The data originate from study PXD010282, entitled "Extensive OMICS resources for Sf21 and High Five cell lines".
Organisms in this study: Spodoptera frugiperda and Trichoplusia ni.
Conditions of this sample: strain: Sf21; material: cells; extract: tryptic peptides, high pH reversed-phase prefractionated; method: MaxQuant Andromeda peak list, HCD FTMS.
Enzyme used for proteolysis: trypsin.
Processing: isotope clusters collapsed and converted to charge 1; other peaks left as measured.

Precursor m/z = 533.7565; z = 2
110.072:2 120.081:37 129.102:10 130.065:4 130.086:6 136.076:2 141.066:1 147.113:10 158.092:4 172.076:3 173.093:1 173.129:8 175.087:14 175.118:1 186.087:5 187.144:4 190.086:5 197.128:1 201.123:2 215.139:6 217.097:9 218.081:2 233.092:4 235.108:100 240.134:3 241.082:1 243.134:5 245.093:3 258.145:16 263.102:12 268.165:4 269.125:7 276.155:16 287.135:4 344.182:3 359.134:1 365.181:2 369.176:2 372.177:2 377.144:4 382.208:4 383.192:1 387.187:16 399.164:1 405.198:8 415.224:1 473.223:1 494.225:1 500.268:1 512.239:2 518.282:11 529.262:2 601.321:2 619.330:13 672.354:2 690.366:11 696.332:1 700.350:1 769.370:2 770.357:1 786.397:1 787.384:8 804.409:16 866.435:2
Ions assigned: 147.113 = y1 +K | 276.155 = y2 +E | 405.198 = y3 +E | 518.282 = y4 +L | 619.330 = y5 +T | 690.366 = y6 +A | 804.409 = y7 +N | 263.102 = b2 +DF | 377.144 = b3 +N | 129.102 = y1-H2O | 130.086 = y1-NH3 | 258.145 = y2-H2O | 387.187 = y3-H2O | 500.268 = y4-H2O | 601.321 = y5-H2O | 672.354 = y6-H2O | 786.397 = y7-H2O | 787.384 = y7-NH3 | 245.093 = b2-H2O | 359.134 = b3-H2O | 235.108 = a2 | 158.092 = int. NA-CO | 173.093 = int. AT | 186.087 = int. NA | 187.144 = int. TL-CO | 197.128 = int. TL-H2O | 215.139 = int. TL | 243.134 = int. LE | 269.125 = int. NAT-H2O | 287.135 = int. NAT | 344.182 = int. TLE | 372.177 = int. LEE | 473.223 = int. TLEE | 120.081 = F immonium
Best hit: DFNATLEEK (almost certain, 99%)
Bonds covered: 7 of 8
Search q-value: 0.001
Precursor neutral mass: 1065.498 Da
Order not shown by the fragments: D1-F2